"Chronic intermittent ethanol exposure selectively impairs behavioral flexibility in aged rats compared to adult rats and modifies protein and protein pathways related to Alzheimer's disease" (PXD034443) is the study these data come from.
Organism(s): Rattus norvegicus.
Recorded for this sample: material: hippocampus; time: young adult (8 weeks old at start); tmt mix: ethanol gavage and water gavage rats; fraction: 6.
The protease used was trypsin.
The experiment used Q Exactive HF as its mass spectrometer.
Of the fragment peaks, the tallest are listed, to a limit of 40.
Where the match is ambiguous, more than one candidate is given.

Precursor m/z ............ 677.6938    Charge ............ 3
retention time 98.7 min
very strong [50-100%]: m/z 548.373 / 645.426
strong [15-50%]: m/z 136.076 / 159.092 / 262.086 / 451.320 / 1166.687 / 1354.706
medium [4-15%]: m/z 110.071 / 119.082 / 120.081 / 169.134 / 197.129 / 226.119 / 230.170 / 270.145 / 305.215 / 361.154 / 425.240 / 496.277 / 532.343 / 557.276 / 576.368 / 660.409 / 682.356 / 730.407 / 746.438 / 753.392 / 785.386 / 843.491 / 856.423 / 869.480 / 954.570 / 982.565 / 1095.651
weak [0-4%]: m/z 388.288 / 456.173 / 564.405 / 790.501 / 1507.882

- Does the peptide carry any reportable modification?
  Yes, the peptide is modified: carbamidomethylation on C2, carbamidomethylation on C11 and a TMTpro tag on K15.

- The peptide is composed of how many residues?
  The peptide has 15 residues.

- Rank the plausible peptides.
  TC[Carbamidomethyl]VPVLDAWAC[Carbamidomethyl]LPPK[TMTpro]
Probability: 0.99

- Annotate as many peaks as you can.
  imm(W): 159.092
VP-CO internal: 169.134
VP internal: 197.129
b2: 262.086
intact tag: 305.215
b3: 361.154
PVLD internal: 425.240
y1: 451.320
PVLDA internal: 496.277
y2: 548.373
b5: 557.276
y3: 645.426
PVLDAW internal: 682.356
b7: 785.386
b8: 856.423

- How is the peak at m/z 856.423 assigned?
  m/z: 856.423 | Ion: b8 | Description: the first 8 residues (TCVPVLDA), charge 1+

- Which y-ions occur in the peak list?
  y1, y2 and y3.